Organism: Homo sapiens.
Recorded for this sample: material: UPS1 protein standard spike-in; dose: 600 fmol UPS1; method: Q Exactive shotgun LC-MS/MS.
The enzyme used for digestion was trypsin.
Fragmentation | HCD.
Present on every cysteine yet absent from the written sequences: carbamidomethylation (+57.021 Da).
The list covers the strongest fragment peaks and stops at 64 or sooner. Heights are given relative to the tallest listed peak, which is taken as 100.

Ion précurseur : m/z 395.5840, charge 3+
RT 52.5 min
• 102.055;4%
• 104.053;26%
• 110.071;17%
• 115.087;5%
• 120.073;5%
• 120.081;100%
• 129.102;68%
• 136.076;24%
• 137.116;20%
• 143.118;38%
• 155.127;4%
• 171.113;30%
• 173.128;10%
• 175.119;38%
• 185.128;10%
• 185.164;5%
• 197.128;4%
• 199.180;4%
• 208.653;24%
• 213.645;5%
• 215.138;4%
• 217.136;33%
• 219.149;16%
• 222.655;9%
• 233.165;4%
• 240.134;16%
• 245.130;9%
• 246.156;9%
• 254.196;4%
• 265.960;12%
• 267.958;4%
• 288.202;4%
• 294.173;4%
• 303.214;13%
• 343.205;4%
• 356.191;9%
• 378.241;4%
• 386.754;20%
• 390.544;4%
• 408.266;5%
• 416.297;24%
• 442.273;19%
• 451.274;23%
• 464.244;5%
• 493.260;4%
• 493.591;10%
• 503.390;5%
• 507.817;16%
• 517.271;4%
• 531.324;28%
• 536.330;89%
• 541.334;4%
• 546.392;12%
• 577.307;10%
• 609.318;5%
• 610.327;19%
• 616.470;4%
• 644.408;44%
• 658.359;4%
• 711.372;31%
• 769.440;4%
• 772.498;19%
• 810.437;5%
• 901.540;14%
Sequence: LGLEKLDLKR
Probability: 99%
Modified residues: none | Formula: C53H97N15O15 | Calculated mass: 1183.7289 Da | Intensity explained: 44% | Species: Homo sapiens | Measured neutral mass: 1183.730 Da | Residues whose order the peaks leave open: none
Assigned peaks: {"immonium E": 102.055, "a2": 143.118, "b2": 171.113, "y1": 175.119, "y3 2+": 208.653, "y2": 303.214, "y6-NH3 2+": 378.241, "y6 2+": 386.754, "y3": 416.297, "y7-H2O 2+": 442.273, "y7 2+": 451.274, "y8 2+": 507.817, "y4": 531.324, "y9 2+": 536.330, "b5": 541.334, "y5": 644.408, "b7": 769.440, "y6": 772.498, "y7": 901.540}